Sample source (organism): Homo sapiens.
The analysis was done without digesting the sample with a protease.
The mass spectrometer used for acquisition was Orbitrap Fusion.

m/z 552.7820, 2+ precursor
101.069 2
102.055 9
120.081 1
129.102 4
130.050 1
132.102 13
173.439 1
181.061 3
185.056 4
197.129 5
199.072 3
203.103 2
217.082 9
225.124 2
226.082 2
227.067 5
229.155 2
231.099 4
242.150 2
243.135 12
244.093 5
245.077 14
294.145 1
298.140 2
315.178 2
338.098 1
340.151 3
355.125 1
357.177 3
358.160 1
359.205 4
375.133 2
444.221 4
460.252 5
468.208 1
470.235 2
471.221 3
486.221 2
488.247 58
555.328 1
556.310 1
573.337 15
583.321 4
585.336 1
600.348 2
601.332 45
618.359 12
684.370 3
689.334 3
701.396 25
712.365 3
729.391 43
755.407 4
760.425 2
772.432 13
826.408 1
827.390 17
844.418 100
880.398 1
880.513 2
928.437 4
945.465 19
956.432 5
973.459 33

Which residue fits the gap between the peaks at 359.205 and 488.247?
gap=129.042; residue=glutamate (E); residue mass=129.043

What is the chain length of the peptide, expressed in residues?
Residues: 9.

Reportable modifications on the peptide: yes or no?
No modifications to list.

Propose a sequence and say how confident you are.
RTTELQDEL
Posterior probability: 0.99

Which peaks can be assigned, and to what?
102.055	E immonium
132.102	y1+
203.103	internal TT
217.082	internal DE-CO
227.067	internal DE-H2O
231.099	internal TE
242.150	internal LQ
243.135	y2-H2O+
244.093	internal QD
245.077	internal DE
357.177	internal LQD
358.160	y3-H2O+
359.205	b3+
460.252	a4+
470.235	b4-H2O+
471.221	b4-NH3+
486.221	y4-H2O+
488.247	b4+
573.337	a5+
583.321	b5-H2O+
601.332	b5+
701.396	a6+
712.365	b6-NH3+
729.391	b6+
826.408	b7-H2O+
827.390	b7-NH3+
844.418	b7+
945.465	a8+
956.432	b8-NH3+
973.459	b8+

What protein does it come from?
Mitochondrial fission regulator 1-like (MTFR1L, Q9H019), residues 127 to 135.